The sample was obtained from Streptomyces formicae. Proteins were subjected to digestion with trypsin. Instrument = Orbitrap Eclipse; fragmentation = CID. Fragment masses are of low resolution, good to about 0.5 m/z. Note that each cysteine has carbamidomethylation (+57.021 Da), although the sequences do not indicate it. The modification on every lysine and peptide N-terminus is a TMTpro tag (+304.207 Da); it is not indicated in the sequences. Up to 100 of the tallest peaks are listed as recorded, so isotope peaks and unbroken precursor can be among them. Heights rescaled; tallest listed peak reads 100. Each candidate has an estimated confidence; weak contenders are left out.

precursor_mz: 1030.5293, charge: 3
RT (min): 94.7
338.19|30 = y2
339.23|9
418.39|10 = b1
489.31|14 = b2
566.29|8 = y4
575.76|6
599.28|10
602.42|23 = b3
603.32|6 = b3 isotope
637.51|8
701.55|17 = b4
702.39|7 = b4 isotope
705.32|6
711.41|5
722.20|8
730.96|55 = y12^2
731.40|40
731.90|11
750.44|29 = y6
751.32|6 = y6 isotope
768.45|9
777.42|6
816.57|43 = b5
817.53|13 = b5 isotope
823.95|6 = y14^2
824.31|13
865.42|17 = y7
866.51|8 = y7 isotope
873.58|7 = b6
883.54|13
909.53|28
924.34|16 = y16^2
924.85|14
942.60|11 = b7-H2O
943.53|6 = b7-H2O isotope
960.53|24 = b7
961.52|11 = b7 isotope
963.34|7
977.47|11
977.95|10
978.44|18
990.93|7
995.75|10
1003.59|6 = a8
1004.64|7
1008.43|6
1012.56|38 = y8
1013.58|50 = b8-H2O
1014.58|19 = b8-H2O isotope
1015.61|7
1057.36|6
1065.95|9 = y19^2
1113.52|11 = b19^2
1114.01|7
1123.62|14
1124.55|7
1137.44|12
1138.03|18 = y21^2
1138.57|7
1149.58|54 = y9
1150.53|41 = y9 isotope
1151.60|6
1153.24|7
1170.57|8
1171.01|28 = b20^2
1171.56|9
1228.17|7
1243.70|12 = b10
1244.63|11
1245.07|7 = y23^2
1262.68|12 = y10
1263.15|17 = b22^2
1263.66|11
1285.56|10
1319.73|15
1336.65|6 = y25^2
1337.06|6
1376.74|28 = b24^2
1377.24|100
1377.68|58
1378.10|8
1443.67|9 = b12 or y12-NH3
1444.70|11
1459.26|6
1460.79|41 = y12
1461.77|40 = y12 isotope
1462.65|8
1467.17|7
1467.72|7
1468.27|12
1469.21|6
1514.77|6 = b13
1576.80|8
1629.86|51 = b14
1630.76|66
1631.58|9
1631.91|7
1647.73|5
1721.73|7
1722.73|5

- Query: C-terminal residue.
  Arginine, written R.

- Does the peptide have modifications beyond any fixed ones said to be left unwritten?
  No reportable modification.

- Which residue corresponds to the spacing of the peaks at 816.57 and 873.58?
  A gap of 57.01 fits glycine (G), residue mass 57.02.

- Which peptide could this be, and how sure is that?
  LALVDGSAPDAEADPTIHFDLALDYR
Chance of being right: 0.99